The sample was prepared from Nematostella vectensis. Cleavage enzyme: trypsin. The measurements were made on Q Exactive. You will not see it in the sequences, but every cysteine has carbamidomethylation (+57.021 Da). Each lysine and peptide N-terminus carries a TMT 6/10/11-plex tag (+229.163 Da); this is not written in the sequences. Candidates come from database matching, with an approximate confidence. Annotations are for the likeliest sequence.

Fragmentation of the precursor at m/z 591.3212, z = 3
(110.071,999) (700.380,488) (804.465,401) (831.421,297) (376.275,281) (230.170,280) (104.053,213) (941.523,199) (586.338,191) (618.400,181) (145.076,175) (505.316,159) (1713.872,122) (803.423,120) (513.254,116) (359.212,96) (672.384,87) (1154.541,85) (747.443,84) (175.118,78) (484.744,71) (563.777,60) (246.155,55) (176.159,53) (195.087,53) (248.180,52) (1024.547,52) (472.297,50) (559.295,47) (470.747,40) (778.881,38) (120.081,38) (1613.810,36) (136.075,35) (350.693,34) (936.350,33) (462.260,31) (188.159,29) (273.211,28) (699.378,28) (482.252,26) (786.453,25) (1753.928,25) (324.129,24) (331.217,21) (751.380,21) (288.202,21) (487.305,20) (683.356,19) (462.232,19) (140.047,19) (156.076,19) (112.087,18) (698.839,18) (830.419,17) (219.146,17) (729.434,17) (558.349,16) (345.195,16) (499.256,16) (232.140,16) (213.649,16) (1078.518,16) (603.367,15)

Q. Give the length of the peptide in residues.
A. 11 residues in total.

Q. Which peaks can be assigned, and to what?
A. y1 +K 376.275; y2 +Q[+0.9840] 505.316; y3 +L 618.400; y4 +E 747.443; y5 +G 804.465; y6 +H 941.523; b1 +E 359.212; b2 +I 472.297; b3 +N 586.338; b4 +N 700.380; b5 +M 831.421; b6++ +H 484.744; b7++ +G 513.254; b8 +E 1154.541; b10++ +LQ[+0.9840] 698.839; y2-H2O 487.305; y4-H2O 729.434; y5-H2O 786.453; y6-H2O++ 462.260; b4-NH3 683.356; a1 331.217; a3 558.349; a4 672.384; a5 803.423; int HG 195.087; int HGE 324.129; immonium M 104.053; immonium H 110.071; whole tag 230.170

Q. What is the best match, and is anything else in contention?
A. EINNMHGELQ[+0.9840]K
Est. probability: 99%

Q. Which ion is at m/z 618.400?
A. m/z 618.400 represents y3, namely the last 3 residues (LQK), charge 1+.